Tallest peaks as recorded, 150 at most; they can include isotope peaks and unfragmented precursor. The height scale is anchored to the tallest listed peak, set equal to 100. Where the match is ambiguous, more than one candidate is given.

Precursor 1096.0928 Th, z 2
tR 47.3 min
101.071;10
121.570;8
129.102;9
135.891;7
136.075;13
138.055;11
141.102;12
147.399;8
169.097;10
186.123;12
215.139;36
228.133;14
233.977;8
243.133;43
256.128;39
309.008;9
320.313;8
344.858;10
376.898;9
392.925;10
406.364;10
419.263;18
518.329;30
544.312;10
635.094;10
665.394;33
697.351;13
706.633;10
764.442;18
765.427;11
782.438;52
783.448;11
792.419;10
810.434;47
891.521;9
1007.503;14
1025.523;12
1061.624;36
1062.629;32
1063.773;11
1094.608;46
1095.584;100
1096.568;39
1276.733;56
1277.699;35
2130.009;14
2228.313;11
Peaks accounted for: 419.263 y(3) | 518.329 y(4) | 665.394 y(5) | 1061.624 y(9) | 1276.733 y(11) | 243.133 b(2) | 129.102 y(1)-H2O | 215.139 a(2) | 544.312 internal-PTVVF | 101.071 immonium Q | 1062.629 y(9) iso1
ID: ELLNSMNISQPTVVFVSK[+57.0215]K
Match confidence: 0.40
Runners-up: something unlisted 0.60

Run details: Proteolysis: trypsin. Mass spectrometer: Q Exactive. Fragmentation method: HCD.